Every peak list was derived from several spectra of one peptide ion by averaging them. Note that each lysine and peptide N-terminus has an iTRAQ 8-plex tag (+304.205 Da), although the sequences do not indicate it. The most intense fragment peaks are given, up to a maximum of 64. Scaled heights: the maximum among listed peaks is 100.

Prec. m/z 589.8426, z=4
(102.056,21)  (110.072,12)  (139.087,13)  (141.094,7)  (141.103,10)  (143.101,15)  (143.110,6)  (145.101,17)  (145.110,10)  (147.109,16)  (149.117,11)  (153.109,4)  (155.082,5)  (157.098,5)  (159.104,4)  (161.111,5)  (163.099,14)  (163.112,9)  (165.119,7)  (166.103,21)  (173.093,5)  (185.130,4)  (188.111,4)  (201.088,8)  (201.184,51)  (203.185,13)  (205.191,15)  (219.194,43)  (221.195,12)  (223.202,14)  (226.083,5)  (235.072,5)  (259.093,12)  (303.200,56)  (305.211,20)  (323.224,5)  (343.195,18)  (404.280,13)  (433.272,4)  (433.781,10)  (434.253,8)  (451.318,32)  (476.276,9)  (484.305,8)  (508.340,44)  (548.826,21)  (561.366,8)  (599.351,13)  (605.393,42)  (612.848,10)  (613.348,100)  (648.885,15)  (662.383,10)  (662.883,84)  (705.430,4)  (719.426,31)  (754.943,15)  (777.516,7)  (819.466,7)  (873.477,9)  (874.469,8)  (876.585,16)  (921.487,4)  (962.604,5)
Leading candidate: EKTEEVIAENPGK
Confidence: 0.99
Modified residues: only the fixed ones | Elemental formula: C82[13C]21H174N25[15N]3O33 | Calculated mass: 2355.3414 Da | Cleavages seen: 11 of 12 | Protein: 6-phosphogluconate dehydrogenase, decarboxylating (gnd, P00350) | Protein positions: 37-49
Annotation:
ion	m/z
imm. E	102.056
int. PG	155.082
int. AE-CO	173.093
int. IA	185.130
int. AE	201.088
int. EE	259.093
y3++	303.200
cleaved tag	305.211
b2++	433.781
b1+	434.253
y1+	451.318
b3++	484.305
y2+	508.340
b4++	548.826
y3+	605.393
b5++	613.348
b6++	662.883
b8++	754.943
b9++	819.466

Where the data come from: The sample was obtained from Escherichia coli. Precursors were fragmented using HCD.